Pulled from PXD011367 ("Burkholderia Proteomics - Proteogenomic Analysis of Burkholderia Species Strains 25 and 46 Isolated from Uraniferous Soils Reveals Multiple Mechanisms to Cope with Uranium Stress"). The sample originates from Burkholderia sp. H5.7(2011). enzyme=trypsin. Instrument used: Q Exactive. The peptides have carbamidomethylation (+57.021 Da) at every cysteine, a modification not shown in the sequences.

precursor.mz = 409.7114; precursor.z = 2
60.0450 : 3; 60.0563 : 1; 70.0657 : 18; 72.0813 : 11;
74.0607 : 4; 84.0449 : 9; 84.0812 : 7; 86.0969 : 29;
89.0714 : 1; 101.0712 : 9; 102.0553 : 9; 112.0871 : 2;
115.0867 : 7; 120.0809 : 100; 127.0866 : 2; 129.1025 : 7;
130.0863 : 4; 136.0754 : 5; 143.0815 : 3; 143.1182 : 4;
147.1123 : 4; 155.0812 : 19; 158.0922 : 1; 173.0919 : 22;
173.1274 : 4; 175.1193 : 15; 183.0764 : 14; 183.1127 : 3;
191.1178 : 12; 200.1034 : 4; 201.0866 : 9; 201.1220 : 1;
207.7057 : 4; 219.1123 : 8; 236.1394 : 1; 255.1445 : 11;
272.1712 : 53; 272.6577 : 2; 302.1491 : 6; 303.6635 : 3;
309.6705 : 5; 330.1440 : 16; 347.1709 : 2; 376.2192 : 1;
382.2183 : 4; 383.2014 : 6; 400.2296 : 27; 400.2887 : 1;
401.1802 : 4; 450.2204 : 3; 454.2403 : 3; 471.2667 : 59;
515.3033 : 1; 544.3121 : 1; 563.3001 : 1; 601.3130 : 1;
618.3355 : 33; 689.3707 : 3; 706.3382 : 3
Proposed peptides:
#1 EAFAQPR (0.99)
Modified residues: none
Elemental formula: C36H55N11O11
Monoisotopic mass: 817.4083 Da
Error: -0.0 ppm
Matched intensity: 76%
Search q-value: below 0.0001
Measured neutral mass: 817.408 Da
Order not fixed by the main ion series: none
Assignments: 175.1193 = y1 | 272.1712 = y2 | 400.2296 = y3 | 471.2667 = y4 | 236.1394 = y4^2 | 618.3355 = y5 | 309.6705 = y5^2 | 689.3707 = y6 | 201.0866 = b2 | 158.0922 = y1-NH3 | 255.1445 = y2-NH3 | 382.2183 = y3-H2O | 383.2014 = y3-NH3 | 454.2403 = y4-NH3 | 601.3130 = y5-NH3 | 183.0764 = b2-H2O | 330.1440 = b3-H2O | 401.1802 = b4-H2O | 102.0553 = a1 | 173.0919 = a2 | 191.1178 = internal AF-CO | 200.1034 = internal AQ | 219.1123 = internal AF | 347.1709 = internal FAQ | 70.0657 = immonium P | 84.0449 = immonium E-H2O | 101.0712 = immonium Q | 112.0871 = immonium R-NH3 | 120.0809 = immonium F